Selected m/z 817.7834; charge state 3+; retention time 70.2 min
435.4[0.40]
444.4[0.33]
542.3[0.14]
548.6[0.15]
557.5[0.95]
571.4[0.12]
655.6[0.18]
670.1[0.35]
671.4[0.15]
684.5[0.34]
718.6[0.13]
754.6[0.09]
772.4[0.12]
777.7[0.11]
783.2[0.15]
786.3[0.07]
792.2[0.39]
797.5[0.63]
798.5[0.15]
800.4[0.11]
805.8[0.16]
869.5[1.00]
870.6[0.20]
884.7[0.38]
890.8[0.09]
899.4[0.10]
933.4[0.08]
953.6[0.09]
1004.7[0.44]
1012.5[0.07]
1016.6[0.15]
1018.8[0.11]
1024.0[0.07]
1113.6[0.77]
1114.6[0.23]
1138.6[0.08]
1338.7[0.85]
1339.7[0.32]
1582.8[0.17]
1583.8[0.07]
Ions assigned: y9++ at 435.4, y4 at 444.4, y11-H2O++ at 548.6, y11++ at 557.5, b12++ at 670.1, y7 at 671.4, b6 at 684.5, b13++ at 718.6, y8 at 772.4, b14-H2O++ or b14-NH3++ at 783.2, b14++ at 792.2, b7 at 797.5, b7 iso1 at 798.5, y9 at 869.5, y9 iso1 at 870.6, y17++ at 884.7, b16++ at 890.8, b19++ at 1004.7, y10 at 1016.6, y11 at 1113.6, y11 iso1 at 1114.6, b10 at 1138.6, b12 at 1338.7, b12 iso1 at 1339.7, b14 at 1582.8, b14 iso1 at 1583.8
Leading candidate: IKITEVLPEDAEPFPTGAVPSLK [90%]
PTMs: none
Molecular formula: C113H183N25O35
Calculated mass: 2450.3308 Da
Precursor mass error: -1.0 ppm
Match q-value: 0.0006
Order taken from the database: I1-V6, P8-D10, A11-E12, G17-V19, P20-K23

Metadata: The sample was sourced from Magallana gigas. Sample details: material: gill mitochondria. Proteins were cut into peptides with trypsin. Tandem mass spectra were obtained by CID. Fragment tolerance: 0.5 m/z.